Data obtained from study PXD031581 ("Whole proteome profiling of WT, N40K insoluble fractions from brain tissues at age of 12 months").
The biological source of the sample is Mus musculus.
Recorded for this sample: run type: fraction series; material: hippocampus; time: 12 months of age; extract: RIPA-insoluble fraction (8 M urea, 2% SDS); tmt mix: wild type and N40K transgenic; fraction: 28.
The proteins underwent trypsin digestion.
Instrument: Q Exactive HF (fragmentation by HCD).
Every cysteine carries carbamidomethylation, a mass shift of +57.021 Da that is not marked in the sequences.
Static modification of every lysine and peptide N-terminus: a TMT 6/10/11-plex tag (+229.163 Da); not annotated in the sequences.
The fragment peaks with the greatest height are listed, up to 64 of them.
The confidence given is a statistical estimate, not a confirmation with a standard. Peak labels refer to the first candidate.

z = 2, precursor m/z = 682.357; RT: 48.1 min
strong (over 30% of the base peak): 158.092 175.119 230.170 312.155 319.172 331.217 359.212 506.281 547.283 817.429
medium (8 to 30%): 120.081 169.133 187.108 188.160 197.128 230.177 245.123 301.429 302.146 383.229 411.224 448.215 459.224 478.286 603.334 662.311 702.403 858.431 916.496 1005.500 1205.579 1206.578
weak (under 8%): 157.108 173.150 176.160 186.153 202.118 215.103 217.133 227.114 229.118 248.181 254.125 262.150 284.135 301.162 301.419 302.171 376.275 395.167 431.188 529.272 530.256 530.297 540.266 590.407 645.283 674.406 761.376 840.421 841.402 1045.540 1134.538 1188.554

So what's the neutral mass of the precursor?
Using (m/z − 1.00728) × 2, the mass is 1362.699 Da.

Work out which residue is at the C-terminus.
That is arginine (R).

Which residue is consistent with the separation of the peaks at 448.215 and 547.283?
Between the peaks lies a gap of 99.068, matching valine (V), for which the residue mass is 99.068.

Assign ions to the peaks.
y1 +R 175.12
y2 +S 262.15
y3 +G 319.17
y4 +E 448.22
y5 +V 547.28
y6 +D 662.31
y7 +V 761.38
y8 +P 858.43
y9 +F 1005.50
b1 +E 359.21
b2 +F 506.28
b3 +P 603.33
b4 +V 702.40
b5 +D 817.43
b6 +V 916.50
b7 +E 1045.54
y1-H2O 157.11
y1-NH3 158.09
y2-NH3 245.12
y3-H2O 301.16
y3-NH3 302.15
y4-NH3 431.19
y5-H2O 529.27
y5-NH3 530.26
y6-NH3 645.28
y8-H2O 840.42
y8-NH3 841.40
a1 331.22
a2 478.29
a4 674.41
int. PV-CO 169.13
int. VD-CO 187.11
int. PV 197.13
int. VD 215.10
int. VE 229.12
int. PVD 312.16
int. PVDV 411.22
int. FPVD 459.22
int. PVDVE 540.27
imm(F) 120.08
intact tag 230.17

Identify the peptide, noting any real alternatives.
EFPVDVEGSR
Estimated probability: 0.99
Close rivals: none in contention